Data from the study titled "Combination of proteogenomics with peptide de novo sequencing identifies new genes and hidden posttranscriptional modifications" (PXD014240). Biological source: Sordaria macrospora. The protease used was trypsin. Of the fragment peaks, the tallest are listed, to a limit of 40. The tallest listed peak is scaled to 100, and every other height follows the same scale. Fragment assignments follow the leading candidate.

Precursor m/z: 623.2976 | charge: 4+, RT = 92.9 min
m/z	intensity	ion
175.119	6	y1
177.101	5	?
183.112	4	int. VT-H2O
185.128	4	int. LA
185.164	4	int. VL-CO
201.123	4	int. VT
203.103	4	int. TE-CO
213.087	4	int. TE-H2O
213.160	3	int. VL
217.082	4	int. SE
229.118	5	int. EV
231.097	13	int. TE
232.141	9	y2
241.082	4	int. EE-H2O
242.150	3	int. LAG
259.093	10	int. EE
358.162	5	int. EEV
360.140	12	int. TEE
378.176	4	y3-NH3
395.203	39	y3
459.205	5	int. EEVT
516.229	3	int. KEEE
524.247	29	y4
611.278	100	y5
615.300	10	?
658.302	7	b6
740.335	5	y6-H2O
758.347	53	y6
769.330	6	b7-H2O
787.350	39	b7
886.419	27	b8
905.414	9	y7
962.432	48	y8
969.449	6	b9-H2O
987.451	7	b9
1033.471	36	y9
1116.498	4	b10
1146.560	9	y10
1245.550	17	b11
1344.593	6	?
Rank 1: GDVKEEEVTEEVLAGFFSEYGR (confident)
Mods: none
Bond coverage: 16 of 21
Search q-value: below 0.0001
Taxon: Sordaria macrospora
Neutral mass: 2489.161 Da